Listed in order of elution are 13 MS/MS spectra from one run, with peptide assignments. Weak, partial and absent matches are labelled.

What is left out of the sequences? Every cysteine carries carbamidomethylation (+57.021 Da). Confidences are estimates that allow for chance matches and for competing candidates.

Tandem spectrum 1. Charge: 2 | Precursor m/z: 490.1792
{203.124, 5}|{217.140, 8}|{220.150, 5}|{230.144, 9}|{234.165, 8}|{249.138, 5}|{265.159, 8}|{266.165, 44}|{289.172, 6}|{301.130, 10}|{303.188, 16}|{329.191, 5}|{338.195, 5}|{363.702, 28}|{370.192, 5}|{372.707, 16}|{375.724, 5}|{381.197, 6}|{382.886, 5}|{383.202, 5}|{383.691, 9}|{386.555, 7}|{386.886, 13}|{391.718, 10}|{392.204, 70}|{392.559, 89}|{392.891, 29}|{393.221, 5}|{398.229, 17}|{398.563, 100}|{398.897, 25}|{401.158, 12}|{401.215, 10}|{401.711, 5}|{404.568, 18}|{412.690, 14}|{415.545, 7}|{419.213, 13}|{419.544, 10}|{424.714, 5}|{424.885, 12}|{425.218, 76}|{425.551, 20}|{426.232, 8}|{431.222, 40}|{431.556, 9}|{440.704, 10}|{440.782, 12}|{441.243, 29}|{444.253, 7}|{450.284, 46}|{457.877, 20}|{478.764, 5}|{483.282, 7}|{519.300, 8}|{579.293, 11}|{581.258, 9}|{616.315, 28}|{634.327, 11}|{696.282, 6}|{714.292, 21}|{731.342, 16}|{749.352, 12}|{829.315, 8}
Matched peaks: nothing assigned
Rank 1: unknown

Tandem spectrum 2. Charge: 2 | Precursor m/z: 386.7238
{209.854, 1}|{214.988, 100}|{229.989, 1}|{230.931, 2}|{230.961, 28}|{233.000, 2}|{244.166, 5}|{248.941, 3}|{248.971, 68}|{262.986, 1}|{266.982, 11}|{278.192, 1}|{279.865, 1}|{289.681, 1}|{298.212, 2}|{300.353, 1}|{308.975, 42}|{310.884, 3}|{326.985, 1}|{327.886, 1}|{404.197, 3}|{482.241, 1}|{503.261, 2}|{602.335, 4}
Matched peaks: 244.166 y2, 404.197 y3, 503.261 y4, 602.335 y5
Rank 1: AVVVCPK, 85%

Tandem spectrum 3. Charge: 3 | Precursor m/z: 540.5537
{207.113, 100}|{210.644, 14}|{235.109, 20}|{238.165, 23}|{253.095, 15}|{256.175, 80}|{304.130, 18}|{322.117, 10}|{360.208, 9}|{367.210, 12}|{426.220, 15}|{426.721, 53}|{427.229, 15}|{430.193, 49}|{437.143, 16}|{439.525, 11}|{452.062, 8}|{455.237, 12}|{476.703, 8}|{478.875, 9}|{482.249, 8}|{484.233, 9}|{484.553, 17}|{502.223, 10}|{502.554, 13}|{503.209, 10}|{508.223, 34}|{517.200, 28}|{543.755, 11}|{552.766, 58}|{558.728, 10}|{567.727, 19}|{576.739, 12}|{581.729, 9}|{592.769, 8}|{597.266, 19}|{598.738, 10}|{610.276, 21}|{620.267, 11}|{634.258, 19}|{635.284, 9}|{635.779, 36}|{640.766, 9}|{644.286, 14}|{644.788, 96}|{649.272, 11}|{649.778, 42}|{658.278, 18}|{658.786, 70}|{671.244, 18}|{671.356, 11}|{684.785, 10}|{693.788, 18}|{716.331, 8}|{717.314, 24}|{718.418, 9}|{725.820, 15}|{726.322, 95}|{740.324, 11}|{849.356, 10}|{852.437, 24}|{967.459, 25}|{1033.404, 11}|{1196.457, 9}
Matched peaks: nothing assigned
Rank 1: unidentified

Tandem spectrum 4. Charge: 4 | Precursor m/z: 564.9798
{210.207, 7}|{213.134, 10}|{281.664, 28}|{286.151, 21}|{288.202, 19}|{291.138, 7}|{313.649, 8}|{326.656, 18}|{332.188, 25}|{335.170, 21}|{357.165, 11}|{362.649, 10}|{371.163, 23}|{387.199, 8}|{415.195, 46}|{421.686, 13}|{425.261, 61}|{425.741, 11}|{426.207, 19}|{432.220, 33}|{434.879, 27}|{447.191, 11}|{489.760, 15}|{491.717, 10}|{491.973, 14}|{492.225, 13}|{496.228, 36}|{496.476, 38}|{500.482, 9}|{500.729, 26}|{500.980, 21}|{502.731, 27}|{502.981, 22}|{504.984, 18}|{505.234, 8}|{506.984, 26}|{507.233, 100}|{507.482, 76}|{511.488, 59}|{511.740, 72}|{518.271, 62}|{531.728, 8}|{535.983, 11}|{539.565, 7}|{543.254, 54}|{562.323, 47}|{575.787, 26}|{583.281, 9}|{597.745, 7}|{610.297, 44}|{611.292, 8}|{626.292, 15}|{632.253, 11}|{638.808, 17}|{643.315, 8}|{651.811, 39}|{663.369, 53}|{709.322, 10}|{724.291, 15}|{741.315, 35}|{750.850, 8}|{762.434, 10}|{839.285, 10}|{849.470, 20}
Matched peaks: 213.134 y3^2, 281.664 y4^2, 286.151 b2, 288.202 y2, 313.649 b5-H3PO4^2, 332.188 y5^2, 371.163 b6-H3PO4^2, 387.199 a3, 415.195 b3, 421.686 b7-H3PO4^2, 425.261 y3, 489.760 y8^2, 518.271 y9^2, 543.254 b4, 562.323 y4, 575.787 y10^2, 610.297 y11-H3PO4^2, 626.292 b5-H3PO4, 663.369 y5, 741.315 b6-H3PO4, 762.434 y6, 839.285 b6, 849.470 y7
Rank 1: REEQT(ph)DTS(ph)DGESVTHHIR, 95%

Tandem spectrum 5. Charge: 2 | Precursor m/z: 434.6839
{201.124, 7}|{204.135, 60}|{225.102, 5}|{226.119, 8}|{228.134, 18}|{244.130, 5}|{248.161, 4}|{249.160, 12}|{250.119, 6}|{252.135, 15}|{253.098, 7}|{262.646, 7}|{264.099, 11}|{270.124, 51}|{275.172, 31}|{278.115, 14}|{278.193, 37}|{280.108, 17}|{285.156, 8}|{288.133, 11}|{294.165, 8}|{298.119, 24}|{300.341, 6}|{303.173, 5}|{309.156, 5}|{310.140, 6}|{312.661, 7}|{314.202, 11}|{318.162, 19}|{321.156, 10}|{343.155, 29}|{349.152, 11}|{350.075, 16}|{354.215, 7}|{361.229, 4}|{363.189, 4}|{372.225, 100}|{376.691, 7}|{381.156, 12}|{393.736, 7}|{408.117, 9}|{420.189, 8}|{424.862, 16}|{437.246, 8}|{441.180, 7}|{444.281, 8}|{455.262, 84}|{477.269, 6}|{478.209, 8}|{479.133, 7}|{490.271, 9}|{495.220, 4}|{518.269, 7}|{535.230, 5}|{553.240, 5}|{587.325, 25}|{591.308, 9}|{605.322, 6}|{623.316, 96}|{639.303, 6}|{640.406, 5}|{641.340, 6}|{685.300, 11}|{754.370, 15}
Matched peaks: 204.135 y2, 226.119 internal-PAG, 228.134 y5-H3PO4^2, 275.172 y3, 288.133 a2, 298.119 b2-H2O, 354.215 y4-H2O, 372.225 y4, 455.262 y5-H3PO4, 479.133 b3-H2O, 535.230 y5-H2O, 553.240 y5, 641.340 y6-H3PO4
Rank 1: EWT(ph)PAGK, 95%

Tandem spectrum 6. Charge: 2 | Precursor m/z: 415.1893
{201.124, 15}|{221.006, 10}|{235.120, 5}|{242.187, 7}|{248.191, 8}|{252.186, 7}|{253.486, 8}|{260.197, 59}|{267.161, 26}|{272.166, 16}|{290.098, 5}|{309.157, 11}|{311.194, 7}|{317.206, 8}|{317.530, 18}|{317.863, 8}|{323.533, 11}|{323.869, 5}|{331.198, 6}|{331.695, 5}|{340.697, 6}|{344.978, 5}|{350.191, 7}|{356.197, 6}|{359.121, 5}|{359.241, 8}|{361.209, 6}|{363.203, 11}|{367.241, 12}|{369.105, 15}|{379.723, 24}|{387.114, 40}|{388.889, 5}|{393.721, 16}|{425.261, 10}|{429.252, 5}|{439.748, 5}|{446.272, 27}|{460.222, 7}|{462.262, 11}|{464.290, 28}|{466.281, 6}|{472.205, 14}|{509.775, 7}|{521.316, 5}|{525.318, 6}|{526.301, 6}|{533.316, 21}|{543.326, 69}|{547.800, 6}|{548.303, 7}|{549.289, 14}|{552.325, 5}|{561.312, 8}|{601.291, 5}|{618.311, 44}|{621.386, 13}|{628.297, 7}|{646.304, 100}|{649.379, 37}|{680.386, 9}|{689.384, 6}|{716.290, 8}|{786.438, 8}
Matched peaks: 242.187 y2-H2O, 260.197 y2, 462.262 y4, 472.205 b5-H3PO4, 549.289 y5, 618.311 y6-H3PO4, 716.290 y6
Rank 1: LS(ph)SSDLK, 75% / LSS(ph)SDLK, 5%

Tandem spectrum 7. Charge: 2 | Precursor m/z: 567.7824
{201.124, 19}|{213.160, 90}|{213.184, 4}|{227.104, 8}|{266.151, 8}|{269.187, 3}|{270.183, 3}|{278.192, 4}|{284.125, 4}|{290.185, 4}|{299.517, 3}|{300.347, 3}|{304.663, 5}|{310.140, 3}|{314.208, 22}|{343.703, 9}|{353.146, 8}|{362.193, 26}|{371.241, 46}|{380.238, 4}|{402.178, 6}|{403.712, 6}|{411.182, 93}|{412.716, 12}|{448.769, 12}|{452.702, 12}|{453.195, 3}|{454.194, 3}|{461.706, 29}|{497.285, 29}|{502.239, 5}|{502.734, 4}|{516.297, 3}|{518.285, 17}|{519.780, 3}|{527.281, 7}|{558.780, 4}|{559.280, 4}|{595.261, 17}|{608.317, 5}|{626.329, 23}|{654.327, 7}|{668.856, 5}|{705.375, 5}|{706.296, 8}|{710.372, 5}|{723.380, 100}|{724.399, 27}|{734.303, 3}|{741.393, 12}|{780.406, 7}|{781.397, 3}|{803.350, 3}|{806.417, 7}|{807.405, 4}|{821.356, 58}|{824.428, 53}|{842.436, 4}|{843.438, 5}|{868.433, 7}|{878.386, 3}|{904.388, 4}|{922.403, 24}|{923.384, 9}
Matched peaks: 201.124 internal-VT, 213.160 b2, 227.104 internal-PE, 284.125 internal-PEG, 314.208 b3, 362.193 y7-H3PO4^2, 371.241 y3, 402.178 y7-H2O^2, 411.182 y7^2, 412.716 y8-H3PO4^2, 452.702 y8-H2O^2, 453.195 y8-NH3^2, 461.706 y8^2, 497.285 y5-H3PO4, 502.239 y9-H2O^2, 558.780 precursor-H2O^2, 559.280 precursor-H2O^2 M+1, 595.261 y5, 626.329 y6-H3PO4, 706.296 y6-H2O, 723.380 y7-H3PO4, 803.350 y7-H2O, 821.356 y7, 824.428 y8-H3PO4, 904.388 y8-H2O, 922.403 y8
Rank 1: LVTPEGS(ph)PVR, 90%

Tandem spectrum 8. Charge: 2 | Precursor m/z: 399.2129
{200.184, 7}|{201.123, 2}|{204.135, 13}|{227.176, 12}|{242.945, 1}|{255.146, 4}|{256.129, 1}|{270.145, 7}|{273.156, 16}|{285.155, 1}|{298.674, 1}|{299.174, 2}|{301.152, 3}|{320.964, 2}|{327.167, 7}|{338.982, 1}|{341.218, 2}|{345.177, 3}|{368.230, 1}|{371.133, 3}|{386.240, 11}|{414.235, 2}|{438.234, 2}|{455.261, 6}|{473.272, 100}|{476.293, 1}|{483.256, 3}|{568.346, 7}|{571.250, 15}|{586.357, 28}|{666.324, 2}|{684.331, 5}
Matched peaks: 201.123 internal-LS, 204.135 y2, 227.176 b2, 273.156 y3-H3PO4, 371.133 y3, 386.240 y4-H3PO4, 473.272 y5-H3PO4, 571.250 y5, 586.357 y6-H3PO4, 666.324 y6-H2O, 684.331 y6
Rank 1: LLSIS(ph)GK, 50% / LLSLS(ph)GK, 30%

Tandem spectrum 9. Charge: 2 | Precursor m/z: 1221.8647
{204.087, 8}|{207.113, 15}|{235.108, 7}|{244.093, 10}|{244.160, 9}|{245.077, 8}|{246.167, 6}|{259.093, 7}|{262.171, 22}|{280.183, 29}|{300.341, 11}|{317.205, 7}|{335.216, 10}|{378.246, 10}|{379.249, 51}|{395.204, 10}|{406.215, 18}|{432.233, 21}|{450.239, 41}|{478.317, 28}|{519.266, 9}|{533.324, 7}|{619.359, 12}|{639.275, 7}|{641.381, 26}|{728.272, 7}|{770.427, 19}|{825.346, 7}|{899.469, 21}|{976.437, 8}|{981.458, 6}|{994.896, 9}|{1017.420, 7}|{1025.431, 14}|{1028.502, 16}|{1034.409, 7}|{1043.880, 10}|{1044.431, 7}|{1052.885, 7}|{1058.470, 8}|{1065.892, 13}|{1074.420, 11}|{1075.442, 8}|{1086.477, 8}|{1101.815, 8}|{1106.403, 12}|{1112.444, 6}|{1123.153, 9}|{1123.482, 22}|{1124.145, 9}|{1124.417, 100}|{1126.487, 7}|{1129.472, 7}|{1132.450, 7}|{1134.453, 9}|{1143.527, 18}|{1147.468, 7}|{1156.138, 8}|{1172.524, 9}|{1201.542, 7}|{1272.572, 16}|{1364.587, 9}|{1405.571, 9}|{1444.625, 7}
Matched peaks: nothing assigned
Rank 1: unassigned

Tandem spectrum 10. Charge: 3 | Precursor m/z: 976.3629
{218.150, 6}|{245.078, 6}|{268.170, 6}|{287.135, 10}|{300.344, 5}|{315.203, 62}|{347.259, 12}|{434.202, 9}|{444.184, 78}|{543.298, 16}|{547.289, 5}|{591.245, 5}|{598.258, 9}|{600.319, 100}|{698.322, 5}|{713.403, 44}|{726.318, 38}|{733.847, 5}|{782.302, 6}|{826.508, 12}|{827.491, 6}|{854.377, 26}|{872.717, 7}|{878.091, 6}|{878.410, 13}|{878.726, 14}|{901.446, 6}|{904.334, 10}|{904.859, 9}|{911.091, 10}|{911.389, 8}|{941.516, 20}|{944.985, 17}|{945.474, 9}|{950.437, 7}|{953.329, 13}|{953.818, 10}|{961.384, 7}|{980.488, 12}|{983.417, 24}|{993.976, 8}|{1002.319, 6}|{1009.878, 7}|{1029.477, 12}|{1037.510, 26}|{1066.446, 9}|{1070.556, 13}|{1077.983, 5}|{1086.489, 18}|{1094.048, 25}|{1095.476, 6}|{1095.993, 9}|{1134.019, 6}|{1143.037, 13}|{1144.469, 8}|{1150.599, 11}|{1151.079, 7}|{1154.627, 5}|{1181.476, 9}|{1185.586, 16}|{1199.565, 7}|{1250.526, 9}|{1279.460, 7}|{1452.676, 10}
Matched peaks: nothing assigned
Rank 1: no peptide assigned

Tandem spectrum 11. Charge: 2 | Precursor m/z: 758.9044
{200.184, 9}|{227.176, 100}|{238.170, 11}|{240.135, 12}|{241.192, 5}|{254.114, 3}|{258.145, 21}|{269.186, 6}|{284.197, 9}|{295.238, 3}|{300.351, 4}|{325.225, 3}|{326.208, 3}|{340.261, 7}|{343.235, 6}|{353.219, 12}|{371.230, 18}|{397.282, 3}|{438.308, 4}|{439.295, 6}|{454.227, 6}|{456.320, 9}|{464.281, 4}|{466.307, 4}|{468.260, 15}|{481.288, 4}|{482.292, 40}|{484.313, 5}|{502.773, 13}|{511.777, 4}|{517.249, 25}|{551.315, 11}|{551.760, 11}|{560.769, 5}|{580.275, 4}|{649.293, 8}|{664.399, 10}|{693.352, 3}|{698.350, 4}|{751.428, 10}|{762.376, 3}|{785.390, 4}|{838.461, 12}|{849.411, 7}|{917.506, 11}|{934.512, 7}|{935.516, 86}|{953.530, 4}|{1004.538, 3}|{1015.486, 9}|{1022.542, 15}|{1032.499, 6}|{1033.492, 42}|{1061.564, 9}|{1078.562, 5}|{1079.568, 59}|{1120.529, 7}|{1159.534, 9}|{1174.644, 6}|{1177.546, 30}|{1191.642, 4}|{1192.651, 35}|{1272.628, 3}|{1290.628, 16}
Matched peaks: 227.176 b2, 240.135 internal-LGS-H2O, 258.145 internal-LGS, 284.197 b3, 343.235 a4, 353.219 b4-H2O, 371.230 b4, 456.320 a5, 466.307 b5-H2O, 484.313 b5, 517.249 y8^2, 693.352 y12-H2O^2, 1015.486 y8-H2O, 1033.492 y8, 1061.564 b10-H2O, 1079.568 b10, 1272.628 y11-H2O, 1290.628 y11
Rank 1: LLGSIEIDHTQYK, 35%

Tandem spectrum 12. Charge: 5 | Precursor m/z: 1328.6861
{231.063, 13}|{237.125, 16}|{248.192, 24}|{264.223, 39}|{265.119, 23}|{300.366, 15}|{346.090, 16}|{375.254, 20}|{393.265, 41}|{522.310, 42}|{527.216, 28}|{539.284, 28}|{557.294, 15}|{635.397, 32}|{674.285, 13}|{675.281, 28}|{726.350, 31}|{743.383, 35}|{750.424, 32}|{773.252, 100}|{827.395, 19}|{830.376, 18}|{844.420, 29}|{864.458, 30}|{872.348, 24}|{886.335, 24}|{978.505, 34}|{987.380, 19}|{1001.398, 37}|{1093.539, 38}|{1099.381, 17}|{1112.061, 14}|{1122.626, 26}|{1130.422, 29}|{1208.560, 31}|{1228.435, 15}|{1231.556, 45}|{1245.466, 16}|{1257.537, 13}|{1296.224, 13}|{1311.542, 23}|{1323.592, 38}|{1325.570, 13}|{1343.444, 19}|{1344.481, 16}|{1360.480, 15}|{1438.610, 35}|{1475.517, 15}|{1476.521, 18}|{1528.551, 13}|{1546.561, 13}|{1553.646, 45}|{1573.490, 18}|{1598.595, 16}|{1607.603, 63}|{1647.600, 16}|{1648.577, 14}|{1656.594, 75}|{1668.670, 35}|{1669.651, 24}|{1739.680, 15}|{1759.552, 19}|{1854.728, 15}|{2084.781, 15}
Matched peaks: nothing assigned
Rank 1: unidentified

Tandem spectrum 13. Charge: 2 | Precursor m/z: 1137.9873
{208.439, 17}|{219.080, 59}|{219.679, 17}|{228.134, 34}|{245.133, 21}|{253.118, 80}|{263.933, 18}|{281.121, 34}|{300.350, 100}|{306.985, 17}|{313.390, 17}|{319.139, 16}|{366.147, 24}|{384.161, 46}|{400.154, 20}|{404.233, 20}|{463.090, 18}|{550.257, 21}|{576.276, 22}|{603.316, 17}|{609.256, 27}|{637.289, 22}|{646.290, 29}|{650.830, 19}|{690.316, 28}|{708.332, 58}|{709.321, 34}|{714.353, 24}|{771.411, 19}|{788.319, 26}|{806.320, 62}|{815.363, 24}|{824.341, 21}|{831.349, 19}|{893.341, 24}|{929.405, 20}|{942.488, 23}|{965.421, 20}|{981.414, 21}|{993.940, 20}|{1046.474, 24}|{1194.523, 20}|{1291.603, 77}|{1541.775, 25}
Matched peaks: nothing assigned
Rank 1: not identified

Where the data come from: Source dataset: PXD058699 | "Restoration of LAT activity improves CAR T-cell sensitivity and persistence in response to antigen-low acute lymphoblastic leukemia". Organism(s): Homo sapiens. Sample conditions: strain: Jurkat (CD22BBz CAR clone) co-incubated with NALM6; material: cells; time: 15 min co-incubation; extract: phosphopeptides (TiO2 and Fe-NTA enrichment); fraction: high pH fraction 6. Cleavage enzyme: trypsin. Instrument and fragmentation method: Q Exactive HF-X, HCD.